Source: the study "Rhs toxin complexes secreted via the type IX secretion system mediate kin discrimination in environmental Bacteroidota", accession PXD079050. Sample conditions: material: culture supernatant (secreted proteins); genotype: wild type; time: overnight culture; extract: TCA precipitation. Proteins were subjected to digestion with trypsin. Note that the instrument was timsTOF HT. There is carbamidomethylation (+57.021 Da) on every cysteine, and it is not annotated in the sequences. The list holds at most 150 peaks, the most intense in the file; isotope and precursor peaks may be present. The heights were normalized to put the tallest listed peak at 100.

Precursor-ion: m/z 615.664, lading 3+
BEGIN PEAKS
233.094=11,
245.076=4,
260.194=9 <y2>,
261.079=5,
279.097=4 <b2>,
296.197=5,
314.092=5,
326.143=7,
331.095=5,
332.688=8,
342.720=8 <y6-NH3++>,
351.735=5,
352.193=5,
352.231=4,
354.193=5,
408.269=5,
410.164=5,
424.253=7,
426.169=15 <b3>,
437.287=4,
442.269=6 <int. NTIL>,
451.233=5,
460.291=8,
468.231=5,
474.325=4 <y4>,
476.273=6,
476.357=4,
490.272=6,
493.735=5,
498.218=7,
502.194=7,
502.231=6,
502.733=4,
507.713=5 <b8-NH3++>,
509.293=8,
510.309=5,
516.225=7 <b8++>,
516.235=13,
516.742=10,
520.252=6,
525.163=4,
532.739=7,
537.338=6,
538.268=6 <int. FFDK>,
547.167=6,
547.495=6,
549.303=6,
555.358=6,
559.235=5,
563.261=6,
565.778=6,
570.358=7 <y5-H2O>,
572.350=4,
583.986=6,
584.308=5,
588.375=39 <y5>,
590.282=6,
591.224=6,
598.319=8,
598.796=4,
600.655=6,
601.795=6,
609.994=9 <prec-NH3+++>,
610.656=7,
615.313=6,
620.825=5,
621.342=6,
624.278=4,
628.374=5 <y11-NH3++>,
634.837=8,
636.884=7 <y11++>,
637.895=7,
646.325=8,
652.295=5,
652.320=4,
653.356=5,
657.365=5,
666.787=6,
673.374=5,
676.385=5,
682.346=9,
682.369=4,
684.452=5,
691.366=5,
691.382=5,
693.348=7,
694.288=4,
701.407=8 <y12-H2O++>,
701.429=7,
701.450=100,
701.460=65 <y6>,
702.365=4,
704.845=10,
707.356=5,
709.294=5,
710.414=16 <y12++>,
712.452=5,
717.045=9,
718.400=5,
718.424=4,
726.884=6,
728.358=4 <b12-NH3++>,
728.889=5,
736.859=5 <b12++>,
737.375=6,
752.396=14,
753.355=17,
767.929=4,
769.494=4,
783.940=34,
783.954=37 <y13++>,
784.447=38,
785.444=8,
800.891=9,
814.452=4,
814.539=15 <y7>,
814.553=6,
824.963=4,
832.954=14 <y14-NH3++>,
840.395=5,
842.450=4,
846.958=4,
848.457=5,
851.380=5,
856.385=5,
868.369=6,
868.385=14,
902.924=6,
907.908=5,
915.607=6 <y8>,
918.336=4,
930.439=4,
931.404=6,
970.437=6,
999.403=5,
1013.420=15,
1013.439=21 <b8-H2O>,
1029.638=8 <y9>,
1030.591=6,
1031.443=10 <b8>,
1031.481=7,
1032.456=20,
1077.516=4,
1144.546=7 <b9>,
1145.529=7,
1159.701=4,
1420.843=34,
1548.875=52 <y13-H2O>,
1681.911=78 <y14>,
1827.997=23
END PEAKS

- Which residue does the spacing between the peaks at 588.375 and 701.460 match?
  Gap of 113.085 observed, consistent with residue mass 113.084 for leucine or isoleucine (L/I).

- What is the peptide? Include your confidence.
  YDFFDKNTILNTIIK
Conf.: 99%

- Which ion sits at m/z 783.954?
  m/z 783.954 is y13++: the last 13 residues (FFDKNTILNTIIK), charge 2+.